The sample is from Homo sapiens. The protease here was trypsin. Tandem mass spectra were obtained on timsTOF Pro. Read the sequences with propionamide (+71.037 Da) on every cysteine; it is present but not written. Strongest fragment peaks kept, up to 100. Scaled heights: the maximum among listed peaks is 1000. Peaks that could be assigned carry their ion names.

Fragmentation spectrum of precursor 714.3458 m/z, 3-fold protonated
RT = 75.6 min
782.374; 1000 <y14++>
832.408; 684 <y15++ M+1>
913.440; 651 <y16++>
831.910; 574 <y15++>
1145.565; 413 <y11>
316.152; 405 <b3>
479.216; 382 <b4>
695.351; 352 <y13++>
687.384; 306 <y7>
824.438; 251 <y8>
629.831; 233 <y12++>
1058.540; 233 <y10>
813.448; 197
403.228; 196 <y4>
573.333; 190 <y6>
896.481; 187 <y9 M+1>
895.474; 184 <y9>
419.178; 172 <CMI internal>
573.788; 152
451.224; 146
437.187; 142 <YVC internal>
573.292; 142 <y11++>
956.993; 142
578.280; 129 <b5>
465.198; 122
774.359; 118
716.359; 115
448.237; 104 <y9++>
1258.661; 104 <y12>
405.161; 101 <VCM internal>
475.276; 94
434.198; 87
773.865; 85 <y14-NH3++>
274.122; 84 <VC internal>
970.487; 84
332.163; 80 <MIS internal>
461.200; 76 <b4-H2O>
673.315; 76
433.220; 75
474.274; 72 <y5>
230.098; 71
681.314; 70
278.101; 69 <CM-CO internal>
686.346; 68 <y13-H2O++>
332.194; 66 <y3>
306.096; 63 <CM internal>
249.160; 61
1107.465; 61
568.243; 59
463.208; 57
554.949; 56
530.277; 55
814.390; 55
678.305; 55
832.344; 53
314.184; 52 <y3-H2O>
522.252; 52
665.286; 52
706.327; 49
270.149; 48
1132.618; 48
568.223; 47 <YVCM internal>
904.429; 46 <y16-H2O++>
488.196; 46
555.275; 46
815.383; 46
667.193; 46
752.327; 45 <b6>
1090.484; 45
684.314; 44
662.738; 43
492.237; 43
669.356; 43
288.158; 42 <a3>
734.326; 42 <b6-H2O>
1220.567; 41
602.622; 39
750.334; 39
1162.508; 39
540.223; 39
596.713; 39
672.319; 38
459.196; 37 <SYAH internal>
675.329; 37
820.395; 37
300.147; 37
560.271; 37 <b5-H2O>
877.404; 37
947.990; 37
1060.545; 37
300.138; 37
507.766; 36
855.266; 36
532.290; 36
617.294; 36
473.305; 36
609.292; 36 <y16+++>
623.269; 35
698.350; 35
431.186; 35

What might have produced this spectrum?
SDIYVCMISYAHNVAAQGK
Estimated confidence: confident, 99%